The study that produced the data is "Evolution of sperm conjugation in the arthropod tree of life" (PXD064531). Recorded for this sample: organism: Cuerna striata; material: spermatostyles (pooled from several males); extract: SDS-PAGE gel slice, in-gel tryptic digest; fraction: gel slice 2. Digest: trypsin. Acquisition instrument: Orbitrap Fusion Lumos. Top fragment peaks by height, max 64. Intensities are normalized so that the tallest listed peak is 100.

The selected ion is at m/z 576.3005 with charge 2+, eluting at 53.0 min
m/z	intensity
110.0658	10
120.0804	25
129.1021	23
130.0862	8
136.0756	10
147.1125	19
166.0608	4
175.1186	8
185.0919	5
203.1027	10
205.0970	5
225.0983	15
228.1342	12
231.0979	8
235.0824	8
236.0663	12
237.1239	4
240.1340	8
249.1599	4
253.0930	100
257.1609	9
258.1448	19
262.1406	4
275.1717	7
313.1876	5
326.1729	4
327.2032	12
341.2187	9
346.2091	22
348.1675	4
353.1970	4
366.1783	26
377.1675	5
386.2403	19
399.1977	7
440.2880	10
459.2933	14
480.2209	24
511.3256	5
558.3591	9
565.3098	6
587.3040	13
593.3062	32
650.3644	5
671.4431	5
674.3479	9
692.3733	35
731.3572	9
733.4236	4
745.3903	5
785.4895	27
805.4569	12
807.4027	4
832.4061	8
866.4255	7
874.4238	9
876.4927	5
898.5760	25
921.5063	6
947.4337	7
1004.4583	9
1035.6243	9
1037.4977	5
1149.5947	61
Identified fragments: y1 = 147.1125, y4 = 386.2403, y7 = 733.4236, y9 = 921.5063, b2 = 231.0979, y1-H2O = 129.1021, y1-NH3 = 130.0862, a2 = 203.1027, immonium F = 120.0804
Peptide call: TESTFTVPAAK
Assignment confidence: 90%
Close rivals: none found
Modifications: none
Chemical formula: C51H82N12O18
Precursor mass error: -0.5 ppm
Explained intensity: 15%
Bonds covered: 4 of 10
Measured neutral mass: 1150.586 Da
Residues the ladder does not order: T1-E2, S3-T4, F5-V7, P8-A10
Likely interfering peptide: DHINIVIAQK [z=2] - b2 = 253.0930, y2 = 275.1717, y3 = 346.2091, b3 = 366.1783, y4 = 459.2933, b4 = 480.2209, y5 = 558.3591, b5 = 593.3062, y6 = 671.4431, b6 = 692.3733, y7 = 785.4895, b7 = 805.4569, b8 = 876.4927, y8 = 898.5760